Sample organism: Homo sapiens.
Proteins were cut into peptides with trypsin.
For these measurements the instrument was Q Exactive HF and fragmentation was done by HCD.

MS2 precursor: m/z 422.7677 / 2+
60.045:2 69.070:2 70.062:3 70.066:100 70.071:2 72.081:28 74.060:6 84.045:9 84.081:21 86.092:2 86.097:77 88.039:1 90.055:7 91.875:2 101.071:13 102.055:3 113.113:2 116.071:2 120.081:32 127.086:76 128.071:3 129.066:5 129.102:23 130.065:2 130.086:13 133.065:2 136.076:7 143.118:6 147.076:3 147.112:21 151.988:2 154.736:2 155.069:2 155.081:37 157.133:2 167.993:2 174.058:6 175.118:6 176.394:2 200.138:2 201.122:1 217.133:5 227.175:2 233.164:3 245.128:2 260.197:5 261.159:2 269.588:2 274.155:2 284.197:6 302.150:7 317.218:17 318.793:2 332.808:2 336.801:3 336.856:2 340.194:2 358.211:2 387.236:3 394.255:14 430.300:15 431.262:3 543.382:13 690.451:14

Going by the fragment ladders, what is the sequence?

The neutral mass is 843.521 Da for the 2+ precursor at m/z 422.7677.

From a start of water plus a proton (19.018), the y ions read from the C-terminal end:
y1 147.112: +128.094 = K
y2 260.197: +113.085 = L/I
y3 317.218: +57.021 = G
y4 430.300: +113.082 = L/I
y5 543.382: +113.082 = L/I
y6 690.451: +147.069 = F
Taking the last y ion from MH+ leaves 154.08 = possibly G + P

b ladder as read from the N-terminus, with a proton (1.007) as the base:
b2 155.081: +154.074 = possibly G + P
b3 302.150: +147.069 = F

The steps fix [154.074 Da]FLLGLK, where a mass stands for residues that they leave open. Mass does not tell L from I, so L stands for either.

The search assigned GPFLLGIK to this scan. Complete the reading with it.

GP accounts for the 154.074 gap (calc. 154.074).
Peptide mass: 843.522 Da (calculated).

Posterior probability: 99%
Explained peaks: P immonium (70.066); K-NH3 immonium (84.081); L/I immonium (86.097); F immonium (120.081); a2 (127.086); y1-H2O (129.102); y1-NH3 (130.086); y1 (147.112); b2 (155.081); PF-CO internal (217.133); LL internal (227.175); FL-CO internal (233.164); PF internal (245.128); y2 (260.197); FL internal (261.159); a3 (274.155); LLG internal (284.197); b3 (302.150); y3 (317.218); PFL internal (358.211); y7^2 (394.255); y4 (430.300); FLLG internal (431.262); y5 (543.382); y6 (690.451)